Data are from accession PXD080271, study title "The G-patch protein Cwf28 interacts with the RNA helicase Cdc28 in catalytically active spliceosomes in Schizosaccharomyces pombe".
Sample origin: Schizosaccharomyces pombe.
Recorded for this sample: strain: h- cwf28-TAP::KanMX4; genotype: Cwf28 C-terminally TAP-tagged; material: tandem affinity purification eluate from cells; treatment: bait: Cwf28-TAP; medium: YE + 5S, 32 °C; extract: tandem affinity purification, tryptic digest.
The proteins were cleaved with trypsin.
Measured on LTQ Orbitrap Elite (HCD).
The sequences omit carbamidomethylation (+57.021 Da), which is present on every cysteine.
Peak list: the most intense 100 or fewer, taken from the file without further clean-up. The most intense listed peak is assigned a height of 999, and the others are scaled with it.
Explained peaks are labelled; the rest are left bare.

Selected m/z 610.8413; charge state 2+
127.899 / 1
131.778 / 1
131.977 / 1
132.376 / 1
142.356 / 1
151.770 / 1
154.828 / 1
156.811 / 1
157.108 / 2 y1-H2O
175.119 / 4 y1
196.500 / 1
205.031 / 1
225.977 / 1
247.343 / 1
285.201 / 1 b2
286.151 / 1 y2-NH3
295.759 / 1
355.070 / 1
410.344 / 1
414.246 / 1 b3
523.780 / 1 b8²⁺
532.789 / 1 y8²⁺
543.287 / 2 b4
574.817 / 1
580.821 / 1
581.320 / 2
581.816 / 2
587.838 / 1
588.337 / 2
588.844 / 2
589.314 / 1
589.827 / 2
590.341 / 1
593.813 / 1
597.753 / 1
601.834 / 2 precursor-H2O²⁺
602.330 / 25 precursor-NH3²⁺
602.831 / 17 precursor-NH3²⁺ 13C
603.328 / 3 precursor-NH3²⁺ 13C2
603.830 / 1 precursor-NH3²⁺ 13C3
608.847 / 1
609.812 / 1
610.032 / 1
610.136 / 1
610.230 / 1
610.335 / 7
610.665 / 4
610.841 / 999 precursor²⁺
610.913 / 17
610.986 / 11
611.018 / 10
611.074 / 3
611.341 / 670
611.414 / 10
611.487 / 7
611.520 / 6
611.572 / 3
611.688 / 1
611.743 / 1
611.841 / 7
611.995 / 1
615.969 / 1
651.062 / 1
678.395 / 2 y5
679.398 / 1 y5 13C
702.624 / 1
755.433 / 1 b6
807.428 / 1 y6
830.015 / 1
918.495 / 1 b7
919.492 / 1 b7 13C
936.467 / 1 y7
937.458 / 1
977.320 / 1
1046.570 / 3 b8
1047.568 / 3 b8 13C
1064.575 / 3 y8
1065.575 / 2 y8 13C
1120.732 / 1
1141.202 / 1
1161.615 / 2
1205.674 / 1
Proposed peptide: RKEEVLYQR
Assignment confidence: 0.99
PTMs: none | Mass error: +0.6 ppm | Intensity explained: 58% | Backbone bonds with an ion: 7 of 8 | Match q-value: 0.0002 | Protein's organism: Schizosaccharomyces pombe | Measured neutral mass: 1219.668 Da | Order not fixed by the main ion series: V5-L6